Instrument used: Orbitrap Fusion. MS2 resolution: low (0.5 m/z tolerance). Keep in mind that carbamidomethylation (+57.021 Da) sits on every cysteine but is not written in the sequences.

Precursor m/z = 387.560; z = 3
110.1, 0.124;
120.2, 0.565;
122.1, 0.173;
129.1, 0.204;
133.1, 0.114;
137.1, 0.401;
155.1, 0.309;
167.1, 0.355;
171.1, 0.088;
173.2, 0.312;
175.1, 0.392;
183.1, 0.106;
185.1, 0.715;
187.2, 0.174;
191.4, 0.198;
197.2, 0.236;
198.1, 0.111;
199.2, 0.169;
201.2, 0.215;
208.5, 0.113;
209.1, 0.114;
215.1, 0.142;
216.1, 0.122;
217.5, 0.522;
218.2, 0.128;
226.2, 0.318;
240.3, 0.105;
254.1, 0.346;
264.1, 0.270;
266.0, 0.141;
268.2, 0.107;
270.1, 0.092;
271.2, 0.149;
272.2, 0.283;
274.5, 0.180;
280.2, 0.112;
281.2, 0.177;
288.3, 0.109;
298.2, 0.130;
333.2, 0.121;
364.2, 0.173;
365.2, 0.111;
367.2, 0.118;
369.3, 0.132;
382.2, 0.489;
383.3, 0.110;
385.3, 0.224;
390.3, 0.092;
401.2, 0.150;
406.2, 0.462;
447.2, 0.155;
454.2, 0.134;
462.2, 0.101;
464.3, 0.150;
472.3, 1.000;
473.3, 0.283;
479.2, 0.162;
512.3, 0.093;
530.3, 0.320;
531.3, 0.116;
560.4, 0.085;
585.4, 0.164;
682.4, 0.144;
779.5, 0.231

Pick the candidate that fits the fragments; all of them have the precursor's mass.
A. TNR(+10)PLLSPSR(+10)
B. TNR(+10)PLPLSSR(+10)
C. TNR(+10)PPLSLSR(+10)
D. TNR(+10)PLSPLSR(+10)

Option C.

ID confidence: very strong, 99%
Assignments: 167.1 [y1-H2O]; 185.1 [y1]; 240.3 [b4++]; 272.2 [y2]; 364.2 [b3-H2O]; 367.2 [y3-H2O]; 382.2 [b3]; 383.3 [b3 M+1]; 385.3 [y3]; 390.3 [y7++]; 454.2 [y4-H2O]; 462.2 [b4-NH3]; 472.3 [y4]; 479.2 [b4]; 530.3 [y9++]; 585.4 [y5]; 682.4 [y6]; 779.5 [y7]